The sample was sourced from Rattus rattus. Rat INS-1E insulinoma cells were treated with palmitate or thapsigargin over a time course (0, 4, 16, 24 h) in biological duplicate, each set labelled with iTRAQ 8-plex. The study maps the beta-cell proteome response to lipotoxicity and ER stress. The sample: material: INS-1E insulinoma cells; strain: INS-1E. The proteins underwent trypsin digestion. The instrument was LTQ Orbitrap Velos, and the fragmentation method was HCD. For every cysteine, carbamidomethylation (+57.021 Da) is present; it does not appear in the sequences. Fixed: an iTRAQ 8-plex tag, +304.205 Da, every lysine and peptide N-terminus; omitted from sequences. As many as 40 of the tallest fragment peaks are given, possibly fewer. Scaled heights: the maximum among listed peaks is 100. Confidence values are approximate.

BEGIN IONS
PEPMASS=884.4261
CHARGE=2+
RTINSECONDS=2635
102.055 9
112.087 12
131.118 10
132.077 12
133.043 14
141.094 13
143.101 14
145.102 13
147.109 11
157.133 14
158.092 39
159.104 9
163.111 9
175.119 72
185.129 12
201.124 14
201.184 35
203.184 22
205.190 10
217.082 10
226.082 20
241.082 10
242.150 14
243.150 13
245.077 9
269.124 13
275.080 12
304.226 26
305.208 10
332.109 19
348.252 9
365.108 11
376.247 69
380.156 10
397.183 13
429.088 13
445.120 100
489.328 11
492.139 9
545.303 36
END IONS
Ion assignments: y(1) at 175.119 | y(4) at 545.303 | b(1) at 376.247 | b(2) at 489.328 | y(1)-NH3 at 158.092 | a(1) at 348.252 | internal-SED at 332.109 | internal-CSED at 492.139 | imm E at 102.055 | imm R-NH3 at 112.087 | imm C(cam) at 133.043 | whole tag at 305.208
Peptide call: ALENCSEDLQER - fairly high
Calculated mass: 1766.8412 Da
Mass error: -2.0 ppm
Matched intensity: 40%
Backbone bonds with an ion: 4 of 11
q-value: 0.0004
From protein: Carbonyl reductase [NADPH] 3 (Cbr3, B2GV72)
Measured neutral mass: 1766.838 Da